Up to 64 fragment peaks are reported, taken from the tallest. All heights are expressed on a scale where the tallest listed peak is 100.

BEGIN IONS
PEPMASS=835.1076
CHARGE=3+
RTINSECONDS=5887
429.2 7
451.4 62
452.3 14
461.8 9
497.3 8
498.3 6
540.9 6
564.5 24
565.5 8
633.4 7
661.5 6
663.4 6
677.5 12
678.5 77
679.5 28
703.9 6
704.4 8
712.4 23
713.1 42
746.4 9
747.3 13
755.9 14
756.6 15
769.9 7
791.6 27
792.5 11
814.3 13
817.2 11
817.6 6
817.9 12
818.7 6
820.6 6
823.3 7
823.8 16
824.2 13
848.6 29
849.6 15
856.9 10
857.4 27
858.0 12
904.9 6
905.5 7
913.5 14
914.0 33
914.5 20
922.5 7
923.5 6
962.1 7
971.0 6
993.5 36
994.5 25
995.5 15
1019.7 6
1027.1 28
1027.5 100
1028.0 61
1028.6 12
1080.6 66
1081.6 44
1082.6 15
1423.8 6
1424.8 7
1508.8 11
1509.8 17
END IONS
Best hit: (tmtpro)-GPAFNMASPESDFGINLK(tmtpro)
Certainty: almost certain
Calculated mass: 2502.3074 Da
Cleavages seen: 10 of 17
Protein: Neuroblast differentiation-associated protein AHNAK (AHNAK, Q09666)
Organism: Homo sapiens
Stretches of unproven order: G1-F4, N5-M6, P9-D12
Fragment matches:
ion	m/z
y1	451.4
y2	564.5
y3	678.5
y4	791.6
y5	848.6
y10	1423.8
y10(2+)	712.4
y11(2+)	755.9
b4	677.5
b6	922.5
b6(2+)	461.8
b7	993.5
b7(2+)	497.3
b8	1080.6
b8(2+)	540.9
b12	1508.8
b15(2+)	913.5
b17(2+)	1027.1
y3-17	661.5
b14(2+) or y13(2+)	856.9
y1+i	452.3
y2+i	565.5
y3+i	679.5
y4+i	792.5
y5+i	849.6
b7+i	994.5
b8+i	1081.6

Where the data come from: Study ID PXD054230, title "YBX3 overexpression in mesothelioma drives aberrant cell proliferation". This one is from Homo sapiens. The sample: material: cultured cells; extract: OOPS interface (RNA-bound proteins); mixed conditions: mesothelioma patient-derived cell lines 7T, 8T, 13T and healthy primary control cells. For digestion, trypsin was used. For these measurements the instrument was Orbitrap Fusion Lumos and fragmentation was done by CID. Fragments were measured at unit resolution, so match them within 0.5 m/z.